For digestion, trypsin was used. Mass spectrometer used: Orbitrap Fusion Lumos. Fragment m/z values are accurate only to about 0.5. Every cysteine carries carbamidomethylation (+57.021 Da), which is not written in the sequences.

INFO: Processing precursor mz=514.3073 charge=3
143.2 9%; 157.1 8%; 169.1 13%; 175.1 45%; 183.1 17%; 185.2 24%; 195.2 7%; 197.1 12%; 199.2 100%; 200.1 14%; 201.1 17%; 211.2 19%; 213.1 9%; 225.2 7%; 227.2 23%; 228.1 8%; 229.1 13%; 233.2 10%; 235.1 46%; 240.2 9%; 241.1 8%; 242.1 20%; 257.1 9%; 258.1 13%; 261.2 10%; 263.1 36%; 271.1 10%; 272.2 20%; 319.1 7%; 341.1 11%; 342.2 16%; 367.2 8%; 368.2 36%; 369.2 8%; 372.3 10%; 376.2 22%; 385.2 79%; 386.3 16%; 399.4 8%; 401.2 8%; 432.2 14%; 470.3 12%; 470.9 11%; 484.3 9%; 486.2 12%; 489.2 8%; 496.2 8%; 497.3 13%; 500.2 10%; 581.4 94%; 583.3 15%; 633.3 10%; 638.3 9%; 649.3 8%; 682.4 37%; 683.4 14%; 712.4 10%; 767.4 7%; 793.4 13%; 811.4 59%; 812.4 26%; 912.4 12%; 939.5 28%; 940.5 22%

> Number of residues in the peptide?
Residues: 13.

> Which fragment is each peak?
y1 +R (175.1) | y3 +PL (385.2) | y4 +V (484.3) | y5 +P (581.4) | y6 +T (682.4) | y7 +E (811.4) | y8 +K (939.5) | y8++ (470.3) | b2 +LI (227.2) | b4 +DF (489.2) | y1-H2O (157.1) | y2-NH3 (271.1) | y3-H2O (367.2) | y3-NH3 (368.2) | b6-H2O (712.4) | a2 (199.2) | y3-NH3 13C (369.2) | y3 13C (386.3) | y6 13C (683.4) | y7 13C (812.4)

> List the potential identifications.
LIDFLKETPVPLR
Match probability: 99%

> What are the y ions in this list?
y1, y3, y4, y5, y6, y7 and y8.

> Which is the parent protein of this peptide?
Protein AsmA (asmA, P28249), residues 552 to 564.

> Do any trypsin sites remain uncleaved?
Missed cleavage count: 1; located after K6.

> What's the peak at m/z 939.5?
m/z 939.5 is assigned as y8, that is, the last 8 residues (KETPVPLR), charge 1+.